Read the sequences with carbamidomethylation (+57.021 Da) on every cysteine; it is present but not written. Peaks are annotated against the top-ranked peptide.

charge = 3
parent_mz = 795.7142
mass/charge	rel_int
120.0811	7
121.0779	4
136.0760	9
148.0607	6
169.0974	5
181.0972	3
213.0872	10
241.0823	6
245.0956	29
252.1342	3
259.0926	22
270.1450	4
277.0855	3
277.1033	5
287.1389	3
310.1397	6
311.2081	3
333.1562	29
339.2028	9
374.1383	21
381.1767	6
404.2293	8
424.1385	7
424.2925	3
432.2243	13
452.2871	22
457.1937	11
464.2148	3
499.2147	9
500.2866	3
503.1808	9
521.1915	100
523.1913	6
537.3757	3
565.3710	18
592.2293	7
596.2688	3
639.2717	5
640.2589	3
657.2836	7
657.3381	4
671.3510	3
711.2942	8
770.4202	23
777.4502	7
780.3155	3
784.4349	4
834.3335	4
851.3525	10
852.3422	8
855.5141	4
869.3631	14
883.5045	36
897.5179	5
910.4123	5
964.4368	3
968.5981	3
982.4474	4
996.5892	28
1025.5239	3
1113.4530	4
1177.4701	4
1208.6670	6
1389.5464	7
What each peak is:
m/z 521.1915: y4
m/z 883.5045: b9
m/z 245.0956: internal PM(ox)
m/z 333.1562: b3
m/z 996.5892: b10
m/z 770.4202: b8
m/z 452.2871: internal PAGLI
m/z 259.0926: y2-H2O
m/z 374.1383: internal PM(ox)E
m/z 565.3710: internal PAGLII
m/z 432.2243: b4
m/z 457.1937: y4-CH4SO
m/z 213.0872: internal PD
m/z 503.1808: y4-H2O
m/z 499.2147: internal PATND
m/z 339.2028: internal PAGL
m/z 404.2293: a4
m/z 424.1385: y3
m/z 120.0811: immonium F
m/z 1389.5464: y13
m/z 592.2293: y5
m/z 381.1767: internal PDPA
m/z 1208.6670: b12
m/z 310.1397: internal PDP
m/z 148.0607: y1
m/z 277.1033: y2
m/z 169.0974: internal PA
m/z 1177.4701: y11
m/z 657.3381: b7
m/z 855.5141: a9
m/z 270.1450: internal PAT
m/z 287.1389: internal ATN
m/z 968.5981: a10
m/z 252.1342: internal PAT-H2O
m/z 277.0855: internal M(ox)E
m/z 596.2688: internal PDPATN
Top hit: FGQVPAGLIIPDPATNDSAPM(ox)EE - 99%
Modified residues: oxidation on M21
Calculated mass: 2384.1206 Da
Bond coverage: 12 of 22
Protein: U2 small nuclear ribonucleoprotein A' (U2A', P43333)
Residues: 227-249
Residues the ladder does not order: F1-Q3, P5-G7, P11-D12, P13-S18

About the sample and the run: Organism of origin: Arabidopsis thaliana. Sample details: material: aerial parts; treatment: wind 4 m/s for 5 min; genotype: MKK2-TurboID transgenic. The mass spectrometer was Orbitrap Fusion Lumos.